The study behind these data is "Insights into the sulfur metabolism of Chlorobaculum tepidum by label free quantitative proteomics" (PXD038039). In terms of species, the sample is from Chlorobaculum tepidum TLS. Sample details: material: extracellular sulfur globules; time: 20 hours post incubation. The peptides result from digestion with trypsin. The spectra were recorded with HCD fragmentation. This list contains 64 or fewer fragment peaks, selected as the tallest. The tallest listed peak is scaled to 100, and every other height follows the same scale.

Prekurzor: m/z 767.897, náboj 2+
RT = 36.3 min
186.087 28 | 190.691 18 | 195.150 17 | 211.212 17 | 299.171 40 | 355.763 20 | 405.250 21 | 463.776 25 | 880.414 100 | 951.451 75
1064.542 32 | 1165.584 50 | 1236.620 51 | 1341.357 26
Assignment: NAIATIAP[+15.9949]VYNTDR
Confidence in the match: speculative, 35%
Lower-ranked matches: -
Observed mass: 1533.779 Da
Identified fragments: 186.09 [b2] | 299.17 [b3] | 880.41 [y7] | 951.45 [y8] | 1064.54 [y9] | 1165.58 [y10] | 1236.62 [y11]